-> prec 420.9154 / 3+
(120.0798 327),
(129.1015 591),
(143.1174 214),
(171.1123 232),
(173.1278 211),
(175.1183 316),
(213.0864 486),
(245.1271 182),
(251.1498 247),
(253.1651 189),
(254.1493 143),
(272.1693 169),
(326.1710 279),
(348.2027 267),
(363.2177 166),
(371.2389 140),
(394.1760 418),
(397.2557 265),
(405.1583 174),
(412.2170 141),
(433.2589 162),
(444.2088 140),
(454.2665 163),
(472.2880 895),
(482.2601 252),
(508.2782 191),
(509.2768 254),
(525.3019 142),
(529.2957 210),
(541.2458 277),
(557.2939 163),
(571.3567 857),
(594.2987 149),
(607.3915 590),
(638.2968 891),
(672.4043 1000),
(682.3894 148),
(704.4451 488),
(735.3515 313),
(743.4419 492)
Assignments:
y3 +HLK	397.2557
y5 +PL	607.3915
y6 +P	704.4451
b4	444.2088
b5 +L	557.2939
y1-H2O	129.1015
a5	529.2957
Best match: GKEELPPLHLK
Estimated probability: 90%
Modifications: none
Elemental formula: C58H97N15O16
Calculated mass: 1259.7238 Da
Precursor error: +0.5 ppm
Matched intensity: 19%
Backbone bonds with an ion: 4 of 10
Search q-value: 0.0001
Residues whose order the peaks leave open: G1-E4, P7-L8, H9-K11

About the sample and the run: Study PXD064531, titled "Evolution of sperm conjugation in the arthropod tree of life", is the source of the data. Sample details: organism: Cuerna striata; material: spermatostyles (pooled from several males); extract: SDS-PAGE gel slice, in-gel tryptic digest; fraction: gel slice 2. Protease: trypsin. Instrument: Orbitrap Fusion Lumos.